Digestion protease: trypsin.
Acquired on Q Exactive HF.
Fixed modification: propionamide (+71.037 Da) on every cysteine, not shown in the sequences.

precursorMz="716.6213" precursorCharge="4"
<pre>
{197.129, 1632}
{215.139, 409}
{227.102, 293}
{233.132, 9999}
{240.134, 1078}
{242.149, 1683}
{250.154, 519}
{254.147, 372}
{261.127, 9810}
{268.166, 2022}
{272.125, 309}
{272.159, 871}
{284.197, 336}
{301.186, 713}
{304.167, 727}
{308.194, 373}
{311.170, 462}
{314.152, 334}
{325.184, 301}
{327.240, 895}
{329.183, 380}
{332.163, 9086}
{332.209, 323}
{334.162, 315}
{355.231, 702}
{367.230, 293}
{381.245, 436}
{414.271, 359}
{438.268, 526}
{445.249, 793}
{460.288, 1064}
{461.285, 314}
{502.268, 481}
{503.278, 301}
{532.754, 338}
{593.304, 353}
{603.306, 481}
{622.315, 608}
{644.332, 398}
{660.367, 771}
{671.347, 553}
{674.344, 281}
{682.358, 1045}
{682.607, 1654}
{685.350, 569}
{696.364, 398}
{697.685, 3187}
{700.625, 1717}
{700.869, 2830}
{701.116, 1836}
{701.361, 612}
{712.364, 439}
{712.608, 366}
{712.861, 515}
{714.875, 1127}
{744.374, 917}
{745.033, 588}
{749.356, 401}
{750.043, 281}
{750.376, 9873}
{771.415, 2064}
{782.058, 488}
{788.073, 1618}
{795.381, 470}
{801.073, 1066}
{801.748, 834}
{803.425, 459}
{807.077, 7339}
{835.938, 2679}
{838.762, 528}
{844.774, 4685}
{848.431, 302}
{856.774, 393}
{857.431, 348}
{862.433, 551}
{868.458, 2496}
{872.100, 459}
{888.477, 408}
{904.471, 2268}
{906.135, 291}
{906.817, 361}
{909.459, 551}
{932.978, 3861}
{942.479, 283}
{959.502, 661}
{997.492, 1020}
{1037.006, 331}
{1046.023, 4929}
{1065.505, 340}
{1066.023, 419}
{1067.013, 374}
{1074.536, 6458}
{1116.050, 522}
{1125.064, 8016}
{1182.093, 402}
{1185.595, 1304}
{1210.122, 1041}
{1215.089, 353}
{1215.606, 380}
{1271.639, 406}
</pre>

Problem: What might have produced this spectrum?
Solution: M(+15.99)LALGITGPEGHELSRPEAVEAEATLR
Conf.: 99%
Other candidates: none

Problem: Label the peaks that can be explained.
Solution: 197.129: b2-CH4SO; 215.139: int. IT; 227.102: int. PE; 233.132: a2; 242.149: int. ALG; 254.147: int. GIT-H2O; 261.127: b2; 268.166: b3-CH4SO; 272.125: int. AEA; 272.159: int. GIT; 284.197: int. LGI; 304.167: a3; 314.152: b3-H2O; 329.183: int. GITG; 332.163: b3; 355.231: int. LALG; 438.268: b5-CH4SO; 445.249: b4; 460.288: y4; 502.268: b5; 593.304: y11(2+); 603.306: y16(3+); 622.315: y17(3+); 660.367: y6; 697.685: y19(3+); 700.625: p-CH4SO(4+); 712.364: p-NH3(4+); 714.875: y13(2+); 750.376: y21(3+); 771.415: y14(2+); 788.073: y22(3+); 807.077: y23(3+); 835.938: y15(2+); 844.774: y24(3+); 868.458: y25(3+); 888.477: y8; 904.471: y16(2+); 906.135: y26(3+); 932.978: y17(2+); 942.479: y9-NH3; 959.502: y9; 997.492: y18(2+); 1037.006: y19-H2O(2+); 1046.023: y19(2+); 1066.023: y20-NH3(2+); 1074.536: y20(2+); 1116.050: y21-H2O(2+); 1125.064: y21(2+); 1185.595: y11; 1210.122: y23(2+)

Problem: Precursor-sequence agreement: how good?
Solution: m/z calculated: 716.6209. Resulting error: +0.5 ppm.